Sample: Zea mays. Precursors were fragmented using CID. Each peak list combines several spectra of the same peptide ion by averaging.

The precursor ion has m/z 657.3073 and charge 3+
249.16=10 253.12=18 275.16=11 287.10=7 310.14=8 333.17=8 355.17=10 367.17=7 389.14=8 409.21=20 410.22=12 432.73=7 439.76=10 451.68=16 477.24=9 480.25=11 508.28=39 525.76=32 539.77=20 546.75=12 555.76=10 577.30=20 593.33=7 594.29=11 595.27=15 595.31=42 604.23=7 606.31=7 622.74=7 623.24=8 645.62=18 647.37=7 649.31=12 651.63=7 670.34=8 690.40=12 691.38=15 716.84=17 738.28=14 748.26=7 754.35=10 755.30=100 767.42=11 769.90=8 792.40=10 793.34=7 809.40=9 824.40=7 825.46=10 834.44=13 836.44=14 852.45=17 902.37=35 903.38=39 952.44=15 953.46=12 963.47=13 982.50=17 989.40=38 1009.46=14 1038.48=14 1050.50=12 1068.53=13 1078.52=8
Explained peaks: y2 at 253.12, b3 at 310.14, y3 at 367.17, b4 at 409.21, y7²⁺ at 451.68, y4 at 480.25, b5 at 508.28, b11-H2O²⁺ at 525.76, b6-H2O at 577.30, y5 at 595.27, b6 at 595.31, y11-H2O²⁺ at 622.74, y11-NH3²⁺ at 623.24, p-NH3³⁺ at 651.63, b7-H2O at 690.40, y6-NH3 at 738.28, y6 at 755.30, b15-H2O²⁺ at 793.34, b9-H2O at 834.44, b9 at 852.45, y7 at 902.37, y7 isotope at 903.38, b10-H2O at 963.47, y8 at 989.40, b11-H2O at 1050.50, b11 at 1068.53
Match: TAHVVSIGSESFC[Carbamidomethyl]DLNPH, 99%
Modified residues: carbamidomethylation on C13
Chemical formula: C84H128N24O29S
Calculated mass: 1968.9000 Da
Intensity explained: 58%
Bonds covered: 12 of 17
Order not shown by the fragments: T1-H3, I7-S9, P17-H18